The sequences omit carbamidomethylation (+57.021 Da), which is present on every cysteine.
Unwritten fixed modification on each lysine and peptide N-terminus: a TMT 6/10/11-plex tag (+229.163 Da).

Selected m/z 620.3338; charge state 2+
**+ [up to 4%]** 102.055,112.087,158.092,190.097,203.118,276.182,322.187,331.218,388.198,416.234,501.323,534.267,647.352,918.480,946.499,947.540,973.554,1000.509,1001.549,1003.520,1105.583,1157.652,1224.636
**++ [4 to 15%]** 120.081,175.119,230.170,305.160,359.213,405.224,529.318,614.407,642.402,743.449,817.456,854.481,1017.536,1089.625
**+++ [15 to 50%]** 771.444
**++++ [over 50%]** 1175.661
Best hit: EGLIEM(ox)FR
Confidence: 99%
Runners-up: none
PTMs: oxidation on M6 | Share of listed intensity explained: 47% | From protein: DNA-directed RNA polymerase subunit beta (rpoB, Q932F8) | Residues: 43-50
Fragment annotation: 102.055 (E immonium) | 112.087 (R-NH3 immonium) | 120.081 (F immonium) | 158.092 (y1-NH3) | 175.119 (y1) | 230.170 (intact tag) | 305.160 (y2-NH3) | 322.187 (y2) | 331.218 (a1) | 359.213 (b1) | 405.224 (y3-CH4SO) | 416.234 (b2) | 501.323 (a3) | 529.318 (b3) | 534.267 (y4-CH4SO) | 614.407 (a4) | 642.402 (b4) | 647.352 (y5-CH4SO) | 743.449 (a5) | 771.444 (b5) | 817.456 (y7-CH4SO) | 854.481 (b6-CH4SO) | 918.480 (b6) | 1001.549 (b7-CH4SO)

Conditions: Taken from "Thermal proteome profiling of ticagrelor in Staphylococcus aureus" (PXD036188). The sample was taken from Staphylococcus aureus. Cleavage enzyme: trypsin. Tandem mass spectra were obtained on Q Exactive.